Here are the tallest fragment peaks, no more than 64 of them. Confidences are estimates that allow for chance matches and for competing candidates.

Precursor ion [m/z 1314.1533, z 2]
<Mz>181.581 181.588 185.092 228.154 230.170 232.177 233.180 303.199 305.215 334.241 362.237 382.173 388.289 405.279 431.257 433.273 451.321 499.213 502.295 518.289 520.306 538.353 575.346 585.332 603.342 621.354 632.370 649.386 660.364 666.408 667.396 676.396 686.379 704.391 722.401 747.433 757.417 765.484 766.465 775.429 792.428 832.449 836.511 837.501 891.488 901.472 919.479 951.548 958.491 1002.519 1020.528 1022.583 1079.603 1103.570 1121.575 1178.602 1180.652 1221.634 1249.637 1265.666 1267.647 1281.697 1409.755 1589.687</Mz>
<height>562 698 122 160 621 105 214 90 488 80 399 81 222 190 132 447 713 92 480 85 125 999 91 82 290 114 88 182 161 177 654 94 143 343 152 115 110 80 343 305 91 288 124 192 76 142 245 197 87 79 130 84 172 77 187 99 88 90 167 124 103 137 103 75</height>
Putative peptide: (+304.21)-GASTTAGS(+79.97)TTGATTGANAVQSK(+304.21) (45%); alternatively (+304.21)-GASTTAGSTTGATT(+79.97)GANAVQSK(+304.21) (15%); alternatively (+304.21)-GASTT(+79.97)AGSTTGATTGANAVQSK(+304.21) (15%); alternatively (+304.21)-GASTTAGSTTGAT(+79.97)TGANAVQSK(+304.21) (10%)
The doubt is over which residue is modified.
Protein match: Knob-associated histidine-rich protein (PF3D7_0202000, Q9TY99); Position in protein: 596-617; Taxon: Plasmodium falciparum
Peaks accounted for for the first candidate: intact tag 305.215, a1 334.241, b1 362.237, a2 405.279, b2 433.273, y1 451.321, b3-H2O 502.295, b3 520.306, y2 538.353, b4-H2O 603.342, b4 621.354, y3-NH3 649.386, y3 666.408, b5-H2O 704.391, b5 722.401, y4 765.484, b6-H2O 775.429, b7-H2O 832.449, y5 836.511, b8-H3PO4 919.479, b9-H3PO4 1020.528, b10-H3PO4 1121.575, b11-H3PO4 1178.602, b12-H3PO4 1249.637

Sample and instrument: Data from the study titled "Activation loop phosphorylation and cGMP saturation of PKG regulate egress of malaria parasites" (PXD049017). The sample originates from Plasmodium falciparum 3D7. The protein sample was treated with trypsin for digestion. These are HCD spectra acquired on Orbitrap Eclipse.